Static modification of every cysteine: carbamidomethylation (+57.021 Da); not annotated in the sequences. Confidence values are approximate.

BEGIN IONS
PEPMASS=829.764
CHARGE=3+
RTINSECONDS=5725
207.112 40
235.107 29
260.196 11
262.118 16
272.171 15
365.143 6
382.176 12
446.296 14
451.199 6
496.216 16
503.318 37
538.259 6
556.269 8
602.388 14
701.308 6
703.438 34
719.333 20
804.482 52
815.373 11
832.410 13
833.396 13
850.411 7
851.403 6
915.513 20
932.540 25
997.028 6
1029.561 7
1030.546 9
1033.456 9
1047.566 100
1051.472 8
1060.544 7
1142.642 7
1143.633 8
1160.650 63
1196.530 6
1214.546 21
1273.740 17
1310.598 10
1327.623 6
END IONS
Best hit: SFFNPGTVSNYLIDQTTVGSVLK (99%)
Modified residues: none; Intensity explained: 83%; Bond coverage: 14 of 22; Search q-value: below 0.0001; Order taken from the database: S1-F2, P5-V8, S9-Y11, S20-V21, L22-K23
Assigned peaks:
260.196: y2
446.296: y4
503.318: y5
602.388: y6
703.438: y7
804.482: y8
932.540: y9
1047.566: y10
1160.650: y11
1273.740: y12
235.107: b2
382.176: b3
496.216: b4
850.411: b8
1214.546: b11
1327.623: b12
915.513: y9-NH3
1029.561: y10-H2O
1030.546: y10-NH3
1142.642: y11-H2O
1143.633: y11-NH3
1196.530: b11-H2O
1310.598: b12-NH3
207.112: a2
262.118: int. FN
365.143: int. SNY
556.269: int. PGTVSN

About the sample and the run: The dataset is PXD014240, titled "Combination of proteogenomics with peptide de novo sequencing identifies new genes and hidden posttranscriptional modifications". The biological source of the sample is Sordaria macrospora. Cleavage enzyme: trypsin.